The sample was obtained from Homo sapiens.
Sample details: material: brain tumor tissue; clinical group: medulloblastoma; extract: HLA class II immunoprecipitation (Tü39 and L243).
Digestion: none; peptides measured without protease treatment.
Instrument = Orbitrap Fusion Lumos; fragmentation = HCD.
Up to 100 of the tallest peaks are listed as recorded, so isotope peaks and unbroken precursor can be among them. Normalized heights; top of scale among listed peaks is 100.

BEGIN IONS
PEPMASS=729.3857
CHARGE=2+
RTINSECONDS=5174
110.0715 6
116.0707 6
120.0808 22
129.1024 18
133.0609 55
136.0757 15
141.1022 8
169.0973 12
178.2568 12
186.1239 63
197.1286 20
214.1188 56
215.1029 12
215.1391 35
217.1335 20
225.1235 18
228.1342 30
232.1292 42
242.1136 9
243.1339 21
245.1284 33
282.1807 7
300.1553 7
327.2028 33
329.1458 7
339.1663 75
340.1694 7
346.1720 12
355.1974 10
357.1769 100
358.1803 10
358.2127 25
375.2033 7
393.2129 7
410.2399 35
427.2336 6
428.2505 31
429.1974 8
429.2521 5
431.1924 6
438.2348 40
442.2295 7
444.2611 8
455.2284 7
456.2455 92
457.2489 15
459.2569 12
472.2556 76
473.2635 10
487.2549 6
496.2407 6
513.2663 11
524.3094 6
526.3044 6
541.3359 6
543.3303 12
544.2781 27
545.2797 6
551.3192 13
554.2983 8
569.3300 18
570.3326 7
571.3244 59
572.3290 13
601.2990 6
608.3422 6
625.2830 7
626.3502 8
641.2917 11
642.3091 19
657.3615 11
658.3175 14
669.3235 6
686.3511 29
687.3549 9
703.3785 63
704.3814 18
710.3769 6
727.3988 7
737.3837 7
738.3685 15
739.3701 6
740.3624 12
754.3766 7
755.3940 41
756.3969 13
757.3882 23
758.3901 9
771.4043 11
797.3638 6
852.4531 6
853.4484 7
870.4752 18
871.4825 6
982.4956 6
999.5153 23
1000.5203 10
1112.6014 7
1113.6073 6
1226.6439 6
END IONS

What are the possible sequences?
EINVIGEPFLNVN - firm

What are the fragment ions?
- 120.0808: imm. F
- 133.0609: y1
- 214.1188: y2-H2O
- 215.1029: y2-NH3
- 215.1391: a2
- 217.1335: internal-PF-CO
- 225.1235: b2-H2O
- 228.1342: internal-IN
- 232.1292: y2
- 243.1339: b2
- 245.1284: internal-PF
- 300.1553: internal-IGE
- 327.2028: internal-INV
- 329.1458: y3-NH3
- 339.1663: b3-H2O
- 340.1694: b3-H2O 13C
- 346.1720: y3
- 357.1769: b3
- 358.1803: b3 13C
- 358.2127: internal-PFL
- 375.2033: internal-FLN
- 428.2505: a4
- 429.2521: a4 13C
- 431.1924: internal-GEPF
- 438.2348: b4-H2O
- 442.2295: y4-NH3
- 456.2455: b4
- 457.2489: b4 13C
- 459.2569: y4
- 472.2556: internal-PFLN
- 473.2635: internal-PFLN 13C
- 487.2549: internal-EPFL
- 541.3359: a5
- 551.3192: b5-H2O
- 569.3300: b5
- 570.3326: b5 13C
- 571.3244: internal-PFLNV
- 572.3290: internal-PFLNV 13C
- 608.3422: b6-H2O
- 626.3502: b6
- 686.3511: y6-NH3
- 687.3549: y6-NH3 13C
- 703.3785: y6
- 704.3814: y6 13C
- 727.3988: a7
- 737.3837: b7-H2O
- 738.3685: b7-NH3
- 739.3701: b7-NH3 13C
- 755.3940: b7
- 756.3969: b7 13C
- 852.4531: b8
- 982.4956: b9-NH3
- 999.5153: b9
- 1000.5203: b9 13C
- 1112.6014: b10
- 1113.6073: b10 13C
- 1226.6439: b11

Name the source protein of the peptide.
DNA replication licensing factor MCM4 (MCM4, P33991), residues 199 to 211.

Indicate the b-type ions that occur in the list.
b2, b3, b4, b5, b6, b7, b8, b9, b10 and b11.

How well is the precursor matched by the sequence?
The deviation from the calculated m/z of 729.3854 is +0.4 ppm.